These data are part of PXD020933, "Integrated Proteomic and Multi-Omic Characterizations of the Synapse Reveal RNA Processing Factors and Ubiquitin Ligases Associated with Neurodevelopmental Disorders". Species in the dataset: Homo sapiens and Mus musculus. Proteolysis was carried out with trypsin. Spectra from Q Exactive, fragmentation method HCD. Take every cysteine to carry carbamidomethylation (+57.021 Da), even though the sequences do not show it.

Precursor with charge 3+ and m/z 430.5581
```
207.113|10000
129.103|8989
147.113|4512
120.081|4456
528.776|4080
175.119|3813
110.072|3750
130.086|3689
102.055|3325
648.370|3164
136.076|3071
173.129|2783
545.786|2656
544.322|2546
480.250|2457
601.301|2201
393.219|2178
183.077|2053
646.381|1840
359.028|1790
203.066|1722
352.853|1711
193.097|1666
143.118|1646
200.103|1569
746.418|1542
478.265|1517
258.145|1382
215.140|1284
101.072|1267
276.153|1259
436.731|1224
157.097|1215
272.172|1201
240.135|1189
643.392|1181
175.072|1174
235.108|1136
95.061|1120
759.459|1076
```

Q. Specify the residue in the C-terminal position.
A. That is lysine (K).

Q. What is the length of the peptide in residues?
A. 11 residues in total.

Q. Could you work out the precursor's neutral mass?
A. Evaluating 3 × (m/z − 1.00728) gives 1288.652 Da.

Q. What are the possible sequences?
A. AQSDELEKIEK - near certain

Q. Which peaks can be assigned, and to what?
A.
m/z 101.072: imm Q
m/z 102.055: imm E
m/z 129.103: y1-18
m/z 130.086: y1-17
m/z 147.113: y1
m/z 183.077: b2-17
m/z 200.103: b2
m/z 258.145: y2-18
m/z 276.153: y2
m/z 545.786: y9^2
m/z 601.301: y10-17^2
m/z 646.381: y5
m/z 759.459: y6

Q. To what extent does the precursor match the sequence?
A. We calculate m/z 430.5576, so the error is +1.1 ppm.